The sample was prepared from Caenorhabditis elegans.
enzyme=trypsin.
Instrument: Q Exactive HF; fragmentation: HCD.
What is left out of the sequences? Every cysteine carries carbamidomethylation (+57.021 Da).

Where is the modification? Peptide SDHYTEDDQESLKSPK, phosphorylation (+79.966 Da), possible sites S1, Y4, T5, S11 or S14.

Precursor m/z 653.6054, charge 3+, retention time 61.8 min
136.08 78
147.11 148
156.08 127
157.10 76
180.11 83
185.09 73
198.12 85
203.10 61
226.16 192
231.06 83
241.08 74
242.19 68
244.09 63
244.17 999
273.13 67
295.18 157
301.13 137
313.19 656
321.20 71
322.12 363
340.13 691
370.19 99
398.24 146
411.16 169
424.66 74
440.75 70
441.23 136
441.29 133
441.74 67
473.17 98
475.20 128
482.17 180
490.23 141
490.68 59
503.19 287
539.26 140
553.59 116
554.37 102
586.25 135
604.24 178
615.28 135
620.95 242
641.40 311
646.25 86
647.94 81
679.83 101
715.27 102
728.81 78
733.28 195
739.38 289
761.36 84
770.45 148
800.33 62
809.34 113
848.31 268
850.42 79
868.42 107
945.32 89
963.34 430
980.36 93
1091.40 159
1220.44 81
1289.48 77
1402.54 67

The evidence from y3+ at 411.16 and y4+ at 539.26 fits S14 and not S11. It is S14, and not T5, that fits y6+ at 739.38, b7+ at 848.31 and b8+ at 963.34. b4+ at 503.19, y6+ at 739.38 and b8+ at 963.34 will fit S14 but will not fit Y4. S14 bears the modification, and the peptide is SDHYTEDDQESLKS(ph)PK.

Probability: 0.99
Marked peaks: 136.08 is immonium Y; 147.11 is y1+; 157.10 is y3-H3PO4++; 226.16 is y2-H2O+; 231.06 is int(DD); 242.19 is int(LK); 244.09 is int(DQ); 244.17 is y2+; 273.13 is int(HY-CO); 301.13 is int(HY); 313.19 is y3-H3PO4+; 321.20 is y6-H3PO4++; 322.12 is b3-H2O+; 340.13 is b3+; 370.19 is y6++; 411.16 is y3+; 424.66 is b7++; 441.29 is y4-H3PO4+; 473.17 is b8-H2O++; 475.20 is a4+; 482.17 is b8++; 490.23 is y8-NH3++; 503.19 is b4+; 539.26 is y4+; 554.37 is y5-H3PO4+; 604.24 is b5+; 620.95 is parent-H3PO4+++; 641.40 is y6-H3PO4+; 647.94 is parent-NH3+++; 679.83 is y12-H3PO4++; 715.27 is b6-H2O+; 728.81 is y12++; 733.28 is b6+; 739.38 is y6+; 761.36 is y13-H3PO4++; 770.45 is y7-H3PO4+; 809.34 is b14-H3PO4++; 848.31 is b7+; 868.42 is y7+; 945.32 is b8-H2O+; 963.34 is b8+; 1091.40 is b9+; 1220.44 is b10+; 1402.54 is b12-H2O+